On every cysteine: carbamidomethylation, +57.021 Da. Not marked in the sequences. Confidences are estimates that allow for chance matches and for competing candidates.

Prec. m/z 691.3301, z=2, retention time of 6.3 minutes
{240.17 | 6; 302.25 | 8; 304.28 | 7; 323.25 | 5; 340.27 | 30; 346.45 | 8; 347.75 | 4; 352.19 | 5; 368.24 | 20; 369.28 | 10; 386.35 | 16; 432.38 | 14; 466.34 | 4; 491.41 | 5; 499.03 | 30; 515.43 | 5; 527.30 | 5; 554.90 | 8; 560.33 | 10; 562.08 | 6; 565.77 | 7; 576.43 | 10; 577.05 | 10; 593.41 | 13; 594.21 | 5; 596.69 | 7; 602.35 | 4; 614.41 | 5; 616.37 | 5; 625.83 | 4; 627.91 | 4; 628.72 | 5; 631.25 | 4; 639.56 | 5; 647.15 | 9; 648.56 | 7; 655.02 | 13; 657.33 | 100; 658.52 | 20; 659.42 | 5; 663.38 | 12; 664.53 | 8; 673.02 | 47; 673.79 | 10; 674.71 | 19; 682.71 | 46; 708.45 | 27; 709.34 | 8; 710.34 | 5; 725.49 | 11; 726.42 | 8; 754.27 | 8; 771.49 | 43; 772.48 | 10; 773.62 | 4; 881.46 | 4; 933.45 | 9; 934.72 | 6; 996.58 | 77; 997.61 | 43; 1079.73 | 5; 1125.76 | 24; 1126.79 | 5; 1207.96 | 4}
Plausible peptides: {"QQEPQNPQQER": "99%"}
Calculated mass: 1380.6382 Da
Mass error: +5.4 ppm
Explained intensity: 62%
Bond coverage: 7 of 10
Residues whose order the peaks leave open: P4-Q5, E10-R11
Peak identities: 304.28 y2; 432.38 y3; 560.33 y4; 657.33 y5; 771.49 y6; 996.58 y8; 499.03 y8^2; 1125.76 y9; 386.35 b3; 725.49 b6; 639.56 y5-18; 881.46 y7-18; 240.17 b2-17; 368.24 b3-18; 466.34 b4-17; 593.41 b5-18; 708.45 b6-17; 933.45 b8-17; 682.71 precursor-18^2; 658.52 y5 iso1; 709.34 b6-17 iso1; 772.48 y6 iso1; 997.61 y8 iso1; 1126.79 y9 iso1

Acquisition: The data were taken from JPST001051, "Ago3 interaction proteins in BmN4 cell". Sample species: Bombyx mori. BmN4 lysate in Co-IP buffer with or without EDTA; anti-Ago3 antibody crosslinked to Protein G Dynabeads; SDS elution; nanoLC-MS/MS on LTQ Orbitrap Velos, positive mode, CID; Sequest HT search against UniProt Bombyx mori. Conditions of this sample: strain: BmN4; material: cell lysate; extract: anti-Ago3 immunoprecipitate. enzyme=trypsin. Instrument: LTQ Orbitrap Velos (fragmentation by CID). Fragment tolerance: 0.5 m/z.